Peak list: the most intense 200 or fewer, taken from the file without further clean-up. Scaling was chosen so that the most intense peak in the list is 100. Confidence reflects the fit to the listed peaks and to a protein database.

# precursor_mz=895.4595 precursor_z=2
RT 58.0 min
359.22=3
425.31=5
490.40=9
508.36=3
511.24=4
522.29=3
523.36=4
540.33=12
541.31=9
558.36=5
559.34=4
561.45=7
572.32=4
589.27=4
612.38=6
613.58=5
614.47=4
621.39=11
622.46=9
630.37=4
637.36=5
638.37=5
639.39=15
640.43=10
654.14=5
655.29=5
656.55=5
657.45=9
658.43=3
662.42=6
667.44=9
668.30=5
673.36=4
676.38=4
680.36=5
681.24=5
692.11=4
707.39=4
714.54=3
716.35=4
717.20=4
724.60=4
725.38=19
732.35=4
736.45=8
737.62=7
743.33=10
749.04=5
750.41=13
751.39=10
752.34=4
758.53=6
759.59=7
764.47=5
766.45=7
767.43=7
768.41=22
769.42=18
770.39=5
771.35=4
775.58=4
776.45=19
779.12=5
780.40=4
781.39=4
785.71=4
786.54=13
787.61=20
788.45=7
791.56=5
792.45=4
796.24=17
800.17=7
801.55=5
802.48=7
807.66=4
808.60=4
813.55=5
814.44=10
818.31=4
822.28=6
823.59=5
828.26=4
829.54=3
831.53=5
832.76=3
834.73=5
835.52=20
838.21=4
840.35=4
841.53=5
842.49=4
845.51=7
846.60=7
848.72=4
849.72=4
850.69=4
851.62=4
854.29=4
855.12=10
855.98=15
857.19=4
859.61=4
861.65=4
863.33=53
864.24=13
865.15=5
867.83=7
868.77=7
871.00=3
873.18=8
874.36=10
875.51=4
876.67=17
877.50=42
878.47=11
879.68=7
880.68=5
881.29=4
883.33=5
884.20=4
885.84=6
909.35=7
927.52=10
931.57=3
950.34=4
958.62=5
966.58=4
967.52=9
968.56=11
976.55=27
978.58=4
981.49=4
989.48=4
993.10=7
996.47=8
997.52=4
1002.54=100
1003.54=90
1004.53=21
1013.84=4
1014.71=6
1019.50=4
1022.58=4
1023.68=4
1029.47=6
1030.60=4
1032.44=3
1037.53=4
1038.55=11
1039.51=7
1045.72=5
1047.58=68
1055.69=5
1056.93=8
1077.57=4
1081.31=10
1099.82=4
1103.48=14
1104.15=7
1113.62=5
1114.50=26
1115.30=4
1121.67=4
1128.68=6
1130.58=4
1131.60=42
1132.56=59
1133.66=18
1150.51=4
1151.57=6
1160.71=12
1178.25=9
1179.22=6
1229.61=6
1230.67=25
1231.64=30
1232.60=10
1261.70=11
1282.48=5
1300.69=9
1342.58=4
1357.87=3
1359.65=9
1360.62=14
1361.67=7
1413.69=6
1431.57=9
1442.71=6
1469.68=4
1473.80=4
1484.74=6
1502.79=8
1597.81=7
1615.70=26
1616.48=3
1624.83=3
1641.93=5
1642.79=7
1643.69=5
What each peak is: 359.22 (y3), 490.40 (y4), 511.24 (b6-18), 630.37 (b7), 662.42 (y6), 725.38 (b8-18), 743.33 (b8), 776.45 (y7), 814.44 (b9), 863.33 (y8), 864.24 (y8 M+1), 927.52 (b10), 976.55 (y9), 996.47 (b11-18), 997.52 (b11-18 M+1), 1047.58 (y10), 1160.71 (y11), 1229.61 (b13), 1261.70 (y12), 1300.69 (b14), 1413.69 (b15-18), 1431.57 (b15), 1484.74 (b16-18), 1502.79 (b16), 1597.81 (b17-18), 1615.70 (b17)
Peptide: AAEEGATIALSNTAMALR
Match confidence: secure, 99%
Alternatives: -
Calculated mass: 1788.9040 Da
Measured neutral mass: 1788.904 Da
Order not fixed by the main ion series: A1-A6

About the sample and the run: enzyme=trypsin. Instrument used: LTQ Orbitrap Velos. Fragmentation used: CID. Fragment masses are of low resolution, good to about 0.5 m/z.